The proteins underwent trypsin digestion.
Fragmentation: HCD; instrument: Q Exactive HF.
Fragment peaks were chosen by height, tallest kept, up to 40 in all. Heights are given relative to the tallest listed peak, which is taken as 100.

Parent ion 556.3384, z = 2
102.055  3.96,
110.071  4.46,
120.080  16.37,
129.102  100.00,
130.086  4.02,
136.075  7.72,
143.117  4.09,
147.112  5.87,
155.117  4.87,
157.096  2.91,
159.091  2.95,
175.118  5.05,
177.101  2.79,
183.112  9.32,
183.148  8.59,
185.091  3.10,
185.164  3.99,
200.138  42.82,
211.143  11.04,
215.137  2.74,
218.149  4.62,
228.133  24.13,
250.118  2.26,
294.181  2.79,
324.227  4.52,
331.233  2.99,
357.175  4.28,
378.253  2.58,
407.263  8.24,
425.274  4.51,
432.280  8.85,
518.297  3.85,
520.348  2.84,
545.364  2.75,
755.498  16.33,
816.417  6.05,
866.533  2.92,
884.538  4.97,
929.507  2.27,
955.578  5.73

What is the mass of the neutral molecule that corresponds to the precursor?
Using (m/z − 1.00728) × 2, the mass is 1110.662 Da.

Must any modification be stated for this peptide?
Yes, report carbamidomethylation on the N-terminus.

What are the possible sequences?
  (+57.02)-VAEPLITLAK 85%

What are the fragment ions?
{"102.055": "immonium E", "129.102": "a1", "130.086": "y1-NH3", "147.112": "y1", "157.096": "b1", "183.148": "PL-CO internal", "200.138": "a2", "211.143": "PL internal", "215.137": "IT internal", "218.149": "y2", "228.133": "b2", "324.227": "PLI internal", "331.233": "y3", "357.175": "b3", "378.253": "y7++", "425.274": "PLIT internal", "432.280": "y4", "545.364": "y5", "755.498": "y7", "866.533": "y8-H2O", "884.538": "y8", "955.578": "y9"}

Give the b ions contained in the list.
b1, b2 and b3.